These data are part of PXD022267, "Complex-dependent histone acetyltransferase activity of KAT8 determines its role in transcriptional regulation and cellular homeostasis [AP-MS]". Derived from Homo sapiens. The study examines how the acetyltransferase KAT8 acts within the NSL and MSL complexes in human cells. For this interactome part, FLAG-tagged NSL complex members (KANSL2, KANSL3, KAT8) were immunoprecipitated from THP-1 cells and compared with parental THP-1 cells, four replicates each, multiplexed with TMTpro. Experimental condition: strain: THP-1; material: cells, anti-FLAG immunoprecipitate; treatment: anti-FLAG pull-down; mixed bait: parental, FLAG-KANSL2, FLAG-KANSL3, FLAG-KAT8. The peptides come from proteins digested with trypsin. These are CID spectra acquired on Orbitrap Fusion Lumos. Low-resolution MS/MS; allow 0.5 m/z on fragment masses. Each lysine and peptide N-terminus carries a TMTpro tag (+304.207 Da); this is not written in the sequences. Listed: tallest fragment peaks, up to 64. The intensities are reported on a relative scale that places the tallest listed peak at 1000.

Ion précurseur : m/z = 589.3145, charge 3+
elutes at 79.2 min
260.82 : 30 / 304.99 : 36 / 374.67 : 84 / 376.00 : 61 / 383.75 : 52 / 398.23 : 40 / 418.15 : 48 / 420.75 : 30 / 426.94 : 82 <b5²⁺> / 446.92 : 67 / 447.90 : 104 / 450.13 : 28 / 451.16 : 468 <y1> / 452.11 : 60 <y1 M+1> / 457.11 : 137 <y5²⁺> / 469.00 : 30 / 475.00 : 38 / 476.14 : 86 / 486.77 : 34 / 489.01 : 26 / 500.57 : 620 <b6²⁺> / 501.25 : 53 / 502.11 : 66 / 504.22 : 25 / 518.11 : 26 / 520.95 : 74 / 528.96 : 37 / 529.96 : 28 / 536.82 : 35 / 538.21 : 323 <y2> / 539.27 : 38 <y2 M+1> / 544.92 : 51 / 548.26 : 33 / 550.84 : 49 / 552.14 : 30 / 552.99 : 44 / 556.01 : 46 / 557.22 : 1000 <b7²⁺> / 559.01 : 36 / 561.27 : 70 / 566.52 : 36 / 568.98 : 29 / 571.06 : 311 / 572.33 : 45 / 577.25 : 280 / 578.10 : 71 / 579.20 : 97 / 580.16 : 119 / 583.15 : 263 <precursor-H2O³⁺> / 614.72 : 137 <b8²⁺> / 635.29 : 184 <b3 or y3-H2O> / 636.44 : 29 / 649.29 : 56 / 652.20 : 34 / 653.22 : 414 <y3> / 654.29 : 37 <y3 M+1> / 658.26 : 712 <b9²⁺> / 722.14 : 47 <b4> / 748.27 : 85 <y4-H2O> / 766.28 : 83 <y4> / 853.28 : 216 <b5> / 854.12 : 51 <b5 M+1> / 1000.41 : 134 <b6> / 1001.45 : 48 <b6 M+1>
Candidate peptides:
#1 QDSSMFLDSK	high
PTMs: only the fixed ones | Molecular formula: C64[13C]14H126N14[15N]4O25S | Calculated mass: 1764.9213 Da | Matched intensity: 66% | Bond coverage: 6 of 9 | Protein's organism: Homo sapiens | Precursor neutral mass: 1764.922 Da